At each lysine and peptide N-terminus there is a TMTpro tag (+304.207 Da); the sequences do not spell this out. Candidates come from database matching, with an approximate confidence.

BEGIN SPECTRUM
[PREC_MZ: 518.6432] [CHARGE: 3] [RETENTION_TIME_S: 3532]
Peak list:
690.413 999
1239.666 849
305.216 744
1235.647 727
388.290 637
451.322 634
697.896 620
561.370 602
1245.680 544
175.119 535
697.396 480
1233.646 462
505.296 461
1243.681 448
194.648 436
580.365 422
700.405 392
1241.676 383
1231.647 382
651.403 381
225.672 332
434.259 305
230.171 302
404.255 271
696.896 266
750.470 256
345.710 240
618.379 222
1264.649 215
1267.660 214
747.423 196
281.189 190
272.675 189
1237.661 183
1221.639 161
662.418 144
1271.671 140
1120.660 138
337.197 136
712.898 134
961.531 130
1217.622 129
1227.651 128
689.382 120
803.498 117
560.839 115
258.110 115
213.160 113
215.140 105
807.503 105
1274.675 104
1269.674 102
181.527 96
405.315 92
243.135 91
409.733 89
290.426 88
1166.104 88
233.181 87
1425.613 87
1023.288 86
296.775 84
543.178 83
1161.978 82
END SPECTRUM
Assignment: EALEAKER [probable]
PTMs: only the fixed ones | Monoisotopic mass: 1552.9070 Da | Explained intensity: 23% | From protein: Dynactin subunit 1 (Dctn1, O08788) | Location: 285-292 | Observed mass: 1552.908 Da
Fragment assignments:
* 175.119 = y1
* 807.503 = y4
* 404.255 = y4^2+
* 1120.660 = y7
* 560.839 = y7^2+
* 434.259 = b1
* 505.296 = b2
* 618.379 = b3
* 747.423 = b4
* 690.413 = b7^2+
* 305.216 = tag ion

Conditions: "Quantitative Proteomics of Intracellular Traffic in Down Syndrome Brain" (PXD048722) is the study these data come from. The sample was obtained from Mus musculus. The sample: strain: Ts65Dn x B6C3F1 offspring; material: cerebral cortex synaptic fraction; extract: Triton-insoluble synaptic fraction. Enzymatic digestion was performed using trypsin. Data were collected on Orbitrap Fusion.